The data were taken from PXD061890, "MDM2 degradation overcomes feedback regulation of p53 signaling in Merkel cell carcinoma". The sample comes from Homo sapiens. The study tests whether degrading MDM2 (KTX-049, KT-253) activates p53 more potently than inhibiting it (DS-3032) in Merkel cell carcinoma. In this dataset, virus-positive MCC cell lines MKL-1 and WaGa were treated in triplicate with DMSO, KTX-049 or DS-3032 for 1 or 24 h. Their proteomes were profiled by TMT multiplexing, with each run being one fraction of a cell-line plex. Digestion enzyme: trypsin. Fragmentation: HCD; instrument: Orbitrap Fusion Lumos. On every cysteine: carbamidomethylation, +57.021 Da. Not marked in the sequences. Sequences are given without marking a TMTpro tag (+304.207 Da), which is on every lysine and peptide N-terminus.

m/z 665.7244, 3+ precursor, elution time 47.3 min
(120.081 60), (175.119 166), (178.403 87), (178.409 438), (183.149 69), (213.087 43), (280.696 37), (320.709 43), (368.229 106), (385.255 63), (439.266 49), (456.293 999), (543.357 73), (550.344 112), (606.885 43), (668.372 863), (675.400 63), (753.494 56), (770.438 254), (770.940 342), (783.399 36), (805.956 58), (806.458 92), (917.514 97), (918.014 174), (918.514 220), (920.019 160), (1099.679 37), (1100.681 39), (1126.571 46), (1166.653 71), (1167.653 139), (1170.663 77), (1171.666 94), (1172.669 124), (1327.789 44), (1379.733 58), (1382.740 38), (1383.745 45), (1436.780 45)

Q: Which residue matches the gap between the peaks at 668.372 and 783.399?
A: The peaks are 115.027 apart, matching aspartate (D) with residue mass 115.027.

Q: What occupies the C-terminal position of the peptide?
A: Arginine (R).

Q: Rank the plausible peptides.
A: VRPLVTELDPDAPIR
Chance of being right: 99%
Other candidates: n/a

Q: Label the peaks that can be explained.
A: y1 at 175.119 | internal DP at 213.087 | b2^2 at 280.696 | b3-NH3^2 at 320.709 | y3-NH3 at 368.229 | y3 at 385.255 | y4-NH3 at 439.266 | y4 at 456.293 | b2-NH3 at 543.357 | b7^2 at 550.344 | b8^2 at 606.885 | y6 at 668.372 | b4-NH3 at 753.494 | b11^2 at 770.438 | b11^2 M+1 at 770.940 | y7 at 783.399 | b12^2 at 805.956 | b12^2 M+1 at 806.458 | b7 at 1099.679 | b7 M+1 at 1100.681 | y10 at 1126.571 | b9 at 1327.789

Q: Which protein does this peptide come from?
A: Nuclear pore complex protein Nup107 (NUP107, P57740), residues 316 to 330.

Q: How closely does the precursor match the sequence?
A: Theory gives m/z 665.7234; the error is then +1.4 ppm.

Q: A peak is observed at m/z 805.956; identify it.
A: The annotation at m/z 805.956 is b12^2, which stands for the first 12 residues (VRPLVTELDPDA), charge 2+.

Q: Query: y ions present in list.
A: y1, y3, y4, y6, y7 and y10.